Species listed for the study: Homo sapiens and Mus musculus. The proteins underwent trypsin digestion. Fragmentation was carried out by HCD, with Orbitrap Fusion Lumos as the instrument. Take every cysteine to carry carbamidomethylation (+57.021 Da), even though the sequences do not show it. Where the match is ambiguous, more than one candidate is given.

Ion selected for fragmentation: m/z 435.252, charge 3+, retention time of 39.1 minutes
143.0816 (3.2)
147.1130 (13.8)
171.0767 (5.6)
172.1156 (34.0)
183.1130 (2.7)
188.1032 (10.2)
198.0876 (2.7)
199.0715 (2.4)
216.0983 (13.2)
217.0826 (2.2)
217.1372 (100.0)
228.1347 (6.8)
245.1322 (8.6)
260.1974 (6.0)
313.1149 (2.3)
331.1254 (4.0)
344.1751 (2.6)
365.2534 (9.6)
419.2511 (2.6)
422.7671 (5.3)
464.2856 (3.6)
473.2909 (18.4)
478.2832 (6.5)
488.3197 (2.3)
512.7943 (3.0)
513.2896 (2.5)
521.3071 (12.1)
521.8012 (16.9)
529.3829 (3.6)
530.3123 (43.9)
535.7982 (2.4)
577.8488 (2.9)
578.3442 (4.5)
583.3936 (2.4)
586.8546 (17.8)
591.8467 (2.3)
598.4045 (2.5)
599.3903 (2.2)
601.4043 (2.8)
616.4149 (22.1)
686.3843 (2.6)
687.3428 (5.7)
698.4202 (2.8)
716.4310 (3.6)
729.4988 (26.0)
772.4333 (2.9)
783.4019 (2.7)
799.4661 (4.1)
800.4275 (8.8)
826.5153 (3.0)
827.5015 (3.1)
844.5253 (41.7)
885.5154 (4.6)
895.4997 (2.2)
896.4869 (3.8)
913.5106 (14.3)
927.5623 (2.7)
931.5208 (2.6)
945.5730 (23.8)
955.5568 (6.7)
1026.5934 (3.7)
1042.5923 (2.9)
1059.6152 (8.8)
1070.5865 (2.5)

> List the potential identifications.
1. MINTDLSRILK (99%)

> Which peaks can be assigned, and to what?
[(147.1130, "y1"), (188.1032, "int NT-CO"), (198.0876, "int NT-H2O"), (199.0715, "int TD-H2O"), (216.0983, "int NT"), (217.0826, "int TD"), (217.1372, "a2"), (228.1347, "int IN"), (245.1322, "b2"), (260.1974, "y2"), (313.1149, "int NTD-H2O"), (331.1254, "int NTD"), (365.2534, "y6++"), (422.7671, "y7++"), (464.2856, "y8-H2O++"), (473.2909, "y8++"), (521.3071, "y9-H2O++"), (521.8012, "y9-NH3++"), (529.3829, "y4"), (530.3123, "y9++"), (577.8488, "y10-H2O++"), (578.3442, "y10-NH3++"), (586.8546, "y10++"), (598.4045, "y5-H2O"), (599.3903, "y5-NH3"), (616.4149, "y5"), (729.4988, "y6"), (826.5153, "y7-H2O"), (827.5015, "y7-NH3"), (844.5253, "y7"), (927.5623, "y8-H2O"), (945.5730, "y8"), (1042.5923, "y9-NH3"), (1059.6152, "y9")]